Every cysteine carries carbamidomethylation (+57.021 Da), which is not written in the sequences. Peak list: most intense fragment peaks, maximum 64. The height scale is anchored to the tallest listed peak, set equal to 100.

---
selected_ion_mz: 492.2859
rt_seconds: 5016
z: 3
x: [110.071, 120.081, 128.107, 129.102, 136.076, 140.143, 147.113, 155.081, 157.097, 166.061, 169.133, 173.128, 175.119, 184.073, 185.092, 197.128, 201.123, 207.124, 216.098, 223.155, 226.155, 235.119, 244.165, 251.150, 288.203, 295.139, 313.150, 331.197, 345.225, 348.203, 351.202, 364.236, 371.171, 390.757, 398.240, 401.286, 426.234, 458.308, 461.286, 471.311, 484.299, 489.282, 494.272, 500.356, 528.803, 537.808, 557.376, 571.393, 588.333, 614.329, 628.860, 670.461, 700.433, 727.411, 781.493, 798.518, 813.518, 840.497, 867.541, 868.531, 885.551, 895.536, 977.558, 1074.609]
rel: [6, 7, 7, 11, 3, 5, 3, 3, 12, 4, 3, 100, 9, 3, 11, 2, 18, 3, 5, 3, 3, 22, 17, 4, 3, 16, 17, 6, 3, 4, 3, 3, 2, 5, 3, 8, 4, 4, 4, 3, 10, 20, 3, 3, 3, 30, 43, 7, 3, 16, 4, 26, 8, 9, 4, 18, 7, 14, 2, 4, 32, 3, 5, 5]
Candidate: SIVTPHLLPWSPK, probability 99%
Monoisotopic mass: 1473.8344 Da
Precursor mass error: +1.0 ppm
Intensity explained: 54%
Cleavages seen: 10 of 12
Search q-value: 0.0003
Source protein: Mitochondrial substrate/solute carrier (A0A0F7SQU8)
Protein's organism: Phaffia rhodozyma
Stretches of unproven order: S1-I2, P9-W10
What each peak is:
* 173.13 = a2
* 537.81 = y9^2
* 235.12 = internal PH
* 489.28 = y8^2
* 201.12 = b2
* 244.17 = y2
* 614.33 = y5
* 840.50 = y7
* 157.10 = y3-18^2
* 185.09 = internal SP
* 129.10 = y1-18
* 727.41 = y6
* 331.20 = y3
* 110.07 = immonium H
* 1074.61 = y9
* 977.56 = y8
* 251.15 = internal HL
* 628.86 = y11-18^2
* 348.20 = internal PHL
* 461.29 = internal PHLL
* 226.16 = y2-18
* 147.11 = y1
* 207.12 = internal PH-28
* 223.16 = internal HL-28
* 364.24 = internal HLL
* 528.80 = y9-18^2
* 588.33 = y10^2
* 371.17 = internal PWS

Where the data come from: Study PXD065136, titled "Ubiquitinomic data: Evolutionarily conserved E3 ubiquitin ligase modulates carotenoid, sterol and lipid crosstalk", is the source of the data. Sample origin: Phaffia rhodozyma. Conditions of this sample: strain: CBS 6938; material: cells; time: 12 h culture; extract: K-ε-GG ubiquitin remnant peptide enrichment. The digestion used trypsin. Acquired on Q Exactive HF-X with HCD.